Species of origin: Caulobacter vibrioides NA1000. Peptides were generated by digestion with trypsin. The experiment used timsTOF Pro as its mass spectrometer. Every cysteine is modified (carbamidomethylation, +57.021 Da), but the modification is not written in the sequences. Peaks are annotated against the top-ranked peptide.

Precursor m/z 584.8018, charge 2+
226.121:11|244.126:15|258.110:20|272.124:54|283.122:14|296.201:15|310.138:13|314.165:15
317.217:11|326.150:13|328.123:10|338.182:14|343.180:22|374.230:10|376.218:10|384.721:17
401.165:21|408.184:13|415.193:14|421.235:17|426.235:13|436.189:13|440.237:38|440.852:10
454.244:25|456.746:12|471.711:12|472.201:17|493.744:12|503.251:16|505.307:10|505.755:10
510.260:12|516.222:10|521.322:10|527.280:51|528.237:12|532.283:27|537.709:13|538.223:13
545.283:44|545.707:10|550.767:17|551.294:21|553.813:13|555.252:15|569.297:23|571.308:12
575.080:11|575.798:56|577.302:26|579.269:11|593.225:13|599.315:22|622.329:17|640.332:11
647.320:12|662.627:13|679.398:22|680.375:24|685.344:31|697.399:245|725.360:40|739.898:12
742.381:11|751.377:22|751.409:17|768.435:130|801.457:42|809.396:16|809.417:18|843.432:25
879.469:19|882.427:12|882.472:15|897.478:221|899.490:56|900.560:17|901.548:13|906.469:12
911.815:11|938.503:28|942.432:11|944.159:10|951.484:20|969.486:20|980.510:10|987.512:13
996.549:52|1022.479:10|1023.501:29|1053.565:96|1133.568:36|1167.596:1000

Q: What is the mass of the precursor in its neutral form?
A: In daltons, 1167.589, from (m/z − 1.00728) × 2.

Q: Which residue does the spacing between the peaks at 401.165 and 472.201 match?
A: Gap 71.036: alanine (A), residue mass 71.037.

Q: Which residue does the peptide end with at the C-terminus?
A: It is lysine (K).

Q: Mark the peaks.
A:
697.40,y6
897.48,y8
768.44,y7
1053.57,y10
575.80,precursor-H2O²⁺
272.12,b3
996.55,y9
527.28,y10²⁺
725.36,b7
440.24,y8-H2O²⁺
454.24,EAPR internal
680.38,y6-NH3
401.17,b4
551.29,PRPAE internal
879.47,y8-H2O
472.20,b5
751.41,y7-NH3
384.72,y7²⁺
244.13,a3
426.24,y4-H2O
1022.48,b10

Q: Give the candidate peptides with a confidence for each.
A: DGVEAPRPAEK [firm]

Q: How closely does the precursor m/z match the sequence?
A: The calculated m/z is 584.8015, so the error is +0.6 ppm.

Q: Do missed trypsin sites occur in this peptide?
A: It has none.

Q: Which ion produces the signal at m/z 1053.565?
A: m/z: 1053.565 | Ion: y10 | Description: the last 10 residues (GVEAPRPAEK), charge 1+